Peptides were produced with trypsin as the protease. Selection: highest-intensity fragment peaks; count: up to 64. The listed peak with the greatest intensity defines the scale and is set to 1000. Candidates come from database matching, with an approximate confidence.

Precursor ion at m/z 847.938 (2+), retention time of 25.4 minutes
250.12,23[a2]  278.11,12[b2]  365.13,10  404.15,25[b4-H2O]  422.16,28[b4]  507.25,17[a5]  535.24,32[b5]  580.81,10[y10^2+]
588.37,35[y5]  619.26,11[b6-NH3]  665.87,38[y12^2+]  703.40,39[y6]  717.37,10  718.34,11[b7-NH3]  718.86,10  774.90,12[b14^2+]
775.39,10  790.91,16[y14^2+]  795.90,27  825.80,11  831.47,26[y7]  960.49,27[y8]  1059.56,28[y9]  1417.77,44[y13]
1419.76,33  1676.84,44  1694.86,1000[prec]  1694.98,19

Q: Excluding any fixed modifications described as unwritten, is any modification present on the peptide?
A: No modification to report.

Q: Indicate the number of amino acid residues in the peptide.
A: 15 residues in total.

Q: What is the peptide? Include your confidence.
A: NYSGLTVEQDTALRK 0.99

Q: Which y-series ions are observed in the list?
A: y5, y6, y7, y8, y9, y10, y12, y13 and y14.

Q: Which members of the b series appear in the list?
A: b2, b4, b5 and b14.

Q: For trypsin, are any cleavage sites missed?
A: Missed cleavages: 1; C-terminal to R14.